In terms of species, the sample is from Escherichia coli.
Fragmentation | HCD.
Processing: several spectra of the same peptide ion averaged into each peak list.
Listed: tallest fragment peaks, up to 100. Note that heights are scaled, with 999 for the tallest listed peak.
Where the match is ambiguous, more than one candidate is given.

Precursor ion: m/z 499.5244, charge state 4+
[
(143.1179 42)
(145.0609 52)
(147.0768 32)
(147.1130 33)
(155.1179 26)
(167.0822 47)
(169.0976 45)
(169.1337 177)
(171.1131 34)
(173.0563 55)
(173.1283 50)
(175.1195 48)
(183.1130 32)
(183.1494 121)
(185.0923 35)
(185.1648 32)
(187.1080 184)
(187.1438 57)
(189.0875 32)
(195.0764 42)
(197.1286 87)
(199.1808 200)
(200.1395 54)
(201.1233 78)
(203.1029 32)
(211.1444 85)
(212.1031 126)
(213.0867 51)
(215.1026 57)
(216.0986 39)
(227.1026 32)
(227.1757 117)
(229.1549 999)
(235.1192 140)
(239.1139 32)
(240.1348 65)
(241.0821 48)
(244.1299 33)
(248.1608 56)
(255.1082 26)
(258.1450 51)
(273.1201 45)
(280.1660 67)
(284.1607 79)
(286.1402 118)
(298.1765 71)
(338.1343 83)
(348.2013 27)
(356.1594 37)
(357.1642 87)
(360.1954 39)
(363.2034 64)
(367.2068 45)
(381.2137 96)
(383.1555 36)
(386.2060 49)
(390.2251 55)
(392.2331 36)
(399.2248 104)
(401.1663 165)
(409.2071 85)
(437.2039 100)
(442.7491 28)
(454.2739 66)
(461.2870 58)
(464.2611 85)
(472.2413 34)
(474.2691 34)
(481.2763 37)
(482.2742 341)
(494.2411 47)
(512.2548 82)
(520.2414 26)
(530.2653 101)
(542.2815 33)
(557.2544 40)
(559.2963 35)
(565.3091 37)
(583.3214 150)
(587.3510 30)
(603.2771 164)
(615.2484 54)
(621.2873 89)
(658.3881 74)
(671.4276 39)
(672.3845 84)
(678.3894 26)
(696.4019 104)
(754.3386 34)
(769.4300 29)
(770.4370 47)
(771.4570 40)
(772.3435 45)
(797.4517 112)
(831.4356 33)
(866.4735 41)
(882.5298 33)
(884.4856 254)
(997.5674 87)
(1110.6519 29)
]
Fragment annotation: y1 +K (147.1130) | y2 +T (248.1608) | y4 +PH (482.2742) | y5 +T (583.3214) | y6 +L (696.4019) | y7 +T (797.4517) | y7(2+) (399.2248) | y8 +S (884.4856) | y8(2+) (442.7491) | y9 +L (997.5674) | y10 +L (1110.6519) | b2 +DG (173.0563) | b3 +L (286.1402) | b4 +D (401.1663) | b6 +VG (557.2544) | b8 +SQ (772.3435) | y3-H2O (367.2068) | y4-H2O (464.2611) | y5-H2O (565.3091) | y6-H2O (678.3894) | y7-H2O(2+) (390.2251) | y8-H2O (866.4735) | b4-H2O (383.1555) | b8-H2O (754.3386) | a2 (145.0609) | a3 (258.1450) | int VGS (244.1299) | int GSQ-H2O (255.1082) | int GSQ (273.1201) | int GSQL (386.2060)
Proposed peptide: DGLDVGSQLLLSTLTPHTK - confident
Modified residues: none | Theoretical neutral mass: 1994.0684 Da | Stretches of unproven order: D1-G2, V5-G6, S7-Q8, P16-H17